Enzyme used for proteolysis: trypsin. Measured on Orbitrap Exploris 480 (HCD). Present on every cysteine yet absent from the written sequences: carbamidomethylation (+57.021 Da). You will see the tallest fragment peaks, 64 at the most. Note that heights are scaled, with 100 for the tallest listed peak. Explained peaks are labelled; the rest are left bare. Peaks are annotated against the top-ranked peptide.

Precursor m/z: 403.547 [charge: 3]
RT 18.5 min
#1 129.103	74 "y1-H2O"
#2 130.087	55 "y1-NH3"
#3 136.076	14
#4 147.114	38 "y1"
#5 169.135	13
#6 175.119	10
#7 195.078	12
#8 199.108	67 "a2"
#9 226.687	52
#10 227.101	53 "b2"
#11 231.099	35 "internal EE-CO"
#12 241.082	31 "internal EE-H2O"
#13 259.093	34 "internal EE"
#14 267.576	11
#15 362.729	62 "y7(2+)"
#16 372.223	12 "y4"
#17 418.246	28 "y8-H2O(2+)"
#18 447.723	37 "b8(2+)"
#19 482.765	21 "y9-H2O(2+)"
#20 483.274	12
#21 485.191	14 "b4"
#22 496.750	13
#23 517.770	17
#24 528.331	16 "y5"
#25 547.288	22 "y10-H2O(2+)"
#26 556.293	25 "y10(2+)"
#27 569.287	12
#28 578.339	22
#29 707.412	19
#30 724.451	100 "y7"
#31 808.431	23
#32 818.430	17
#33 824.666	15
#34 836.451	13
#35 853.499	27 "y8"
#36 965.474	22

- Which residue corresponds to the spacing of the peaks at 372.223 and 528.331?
  The residue mass of arginine (R) is 156.101, which matches the gap of 156.108.

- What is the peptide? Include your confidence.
  PEEEPVRGPAK - high

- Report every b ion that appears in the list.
  b2, b4 and b8.

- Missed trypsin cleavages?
  Total missed: 1 (after R7).

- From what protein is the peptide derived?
  Probable ATP-dependent RNA helicase DDX27 (DDX27, Q96GQ7), residues 697 to 707.

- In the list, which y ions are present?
  y1, y4, y5, y7, y8 and y10.